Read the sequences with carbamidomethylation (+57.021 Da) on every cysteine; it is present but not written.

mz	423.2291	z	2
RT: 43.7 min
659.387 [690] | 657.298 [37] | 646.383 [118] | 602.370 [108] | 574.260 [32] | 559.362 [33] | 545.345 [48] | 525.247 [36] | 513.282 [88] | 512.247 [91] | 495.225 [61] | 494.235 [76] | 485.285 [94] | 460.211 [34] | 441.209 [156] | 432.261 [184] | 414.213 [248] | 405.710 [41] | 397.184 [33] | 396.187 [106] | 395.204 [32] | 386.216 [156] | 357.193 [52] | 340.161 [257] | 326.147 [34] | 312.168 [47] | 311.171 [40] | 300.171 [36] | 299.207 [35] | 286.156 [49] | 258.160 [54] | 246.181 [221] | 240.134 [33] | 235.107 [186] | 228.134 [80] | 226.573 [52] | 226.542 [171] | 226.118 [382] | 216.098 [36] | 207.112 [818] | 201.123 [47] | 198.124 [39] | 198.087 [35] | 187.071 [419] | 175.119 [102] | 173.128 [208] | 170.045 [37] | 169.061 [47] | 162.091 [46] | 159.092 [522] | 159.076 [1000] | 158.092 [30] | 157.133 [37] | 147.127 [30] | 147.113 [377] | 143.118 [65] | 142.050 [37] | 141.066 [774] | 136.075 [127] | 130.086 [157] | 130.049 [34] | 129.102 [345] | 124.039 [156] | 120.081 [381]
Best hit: GEGGLWVK
Conf.: 99%
Also possible: n/a
Calculated monoisotopic mass: 844.4443 Da
Precursor error: -0.8 ppm
Matched intensity: 46%
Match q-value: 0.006
From protein: Sn-glycerol-3-phosphate ABC transporter ATP-binding protein UgpC (CBS1_00715, A0ABX5QPL4)
Residues: 250-257
Species: Fervidobacterium changbaicum
Precursor neutral mass: 844.444 Da
Residues whose order the peaks leave open: G1-E2
Peak labels:
y1-H2O 129.10
y1-NH3 130.09
y1 147.11
a2 159.08
imm(W) 159.09
b2-H2O 169.06
b2 187.07
a3 216.10
internal GGL 228.13
y2 246.18
internal GLW 357.19
b5-H2O 396.19
internal GGLW 414.21
y3 432.26
y4 545.35
y5 602.37
y6 659.39

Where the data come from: The sample was prepared from Fervidobacterium changbaicum. Experimental condition: strain: CBS-1; genome: CP026721. The proteins had been digested by trypsin. Acquisition was done on Orbitrap Exploris 480.